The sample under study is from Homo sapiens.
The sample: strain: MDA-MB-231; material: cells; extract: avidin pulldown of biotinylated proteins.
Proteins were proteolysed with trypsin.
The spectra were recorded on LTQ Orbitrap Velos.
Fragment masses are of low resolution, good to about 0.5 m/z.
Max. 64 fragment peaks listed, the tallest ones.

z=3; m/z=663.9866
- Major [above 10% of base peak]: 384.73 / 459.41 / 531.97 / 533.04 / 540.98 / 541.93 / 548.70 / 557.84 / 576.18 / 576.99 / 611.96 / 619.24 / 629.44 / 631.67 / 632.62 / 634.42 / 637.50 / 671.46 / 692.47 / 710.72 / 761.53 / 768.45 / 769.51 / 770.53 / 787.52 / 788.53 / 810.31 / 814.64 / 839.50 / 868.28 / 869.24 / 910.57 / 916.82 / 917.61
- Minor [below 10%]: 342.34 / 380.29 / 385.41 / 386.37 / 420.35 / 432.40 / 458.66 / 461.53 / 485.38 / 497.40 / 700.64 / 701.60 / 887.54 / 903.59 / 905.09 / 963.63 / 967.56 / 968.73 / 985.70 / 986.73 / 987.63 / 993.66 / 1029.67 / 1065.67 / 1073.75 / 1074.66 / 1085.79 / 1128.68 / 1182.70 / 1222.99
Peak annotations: 485.38 -> y3, 671.46 -> y5, 768.45 -> y6, 839.50 -> y7, 420.35 -> y7^2, 910.57 -> y8, 1073.75 -> y9, 868.28 -> y15^2, 916.82 -> y16^2, 459.41 -> b8^2, 540.98 -> b9^2, 611.96 -> b11^2, 634.42 -> b6-NH3, 531.97 -> b9-H2O^2, 769.51 -> y6+i, 1074.66 -> y9+i
ID: (cam)-TPPGLQHEYAAPADYFR
Probability correct: 85%
Competing matches: none close
Modifications: carbamidomethylation on the N-terminus | Intensity explained: 41% | Species: Homo sapiens | Observed mass: 1988.938 Da | Order not shown by the fragments: P3-E8, A13-D14, Y15-R17